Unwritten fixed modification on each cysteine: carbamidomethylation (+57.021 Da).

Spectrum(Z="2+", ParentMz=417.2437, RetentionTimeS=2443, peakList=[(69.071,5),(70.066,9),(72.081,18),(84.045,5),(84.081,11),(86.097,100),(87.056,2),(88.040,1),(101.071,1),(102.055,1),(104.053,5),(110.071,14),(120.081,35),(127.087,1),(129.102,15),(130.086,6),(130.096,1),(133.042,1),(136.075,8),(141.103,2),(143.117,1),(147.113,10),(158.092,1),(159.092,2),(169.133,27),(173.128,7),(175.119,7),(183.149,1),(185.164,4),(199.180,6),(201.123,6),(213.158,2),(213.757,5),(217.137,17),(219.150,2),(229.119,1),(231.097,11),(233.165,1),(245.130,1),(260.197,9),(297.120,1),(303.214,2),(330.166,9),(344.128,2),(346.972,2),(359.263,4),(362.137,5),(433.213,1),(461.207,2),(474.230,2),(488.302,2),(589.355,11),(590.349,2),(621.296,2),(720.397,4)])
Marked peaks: 86.097: imm L/I; 72.081: imm V; 217.137: a2; 129.102: y1-H2O; 589.355: y5; 84.081: imm K-NH3; 231.097: int TE; 147.113: y1; 260.197: y2; 330.166: int TEV; 201.123: int EV-CO; 130.086: y1-NH3; 84.045: imm E-H2O; 362.137: int MTE; 104.053: imm M; 185.164: int VL-CO; 359.263: y3; 720.397: y6; 461.207: int MTEV; 344.128: int MTE-H2O; 213.158: int VL; 488.302: y4; 102.055: imm E; 245.130: b2; 229.119: int EV
Matches:
#1 IMTEVLK, near certain
Mods: none; Molecular formula: C37H68N8O11S; Monoisotopic mass: 832.4728 Da; Mass error: +0.0 ppm; Share of listed intensity explained: 63%; Bond coverage: 6 of 6; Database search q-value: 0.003; Protein: Carboxypeptidase Q (DPMN_095497, A0A9D4R4J0); Position in protein: 374-380; Measured neutral mass: 832.473 Da; Order not fixed by the main ion series: none

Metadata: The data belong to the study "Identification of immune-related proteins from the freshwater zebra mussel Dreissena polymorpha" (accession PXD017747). Sampled organism(s): Dreissena polymorpha. The protease used was trypsin. Acquisition was done on Q Exactive HF.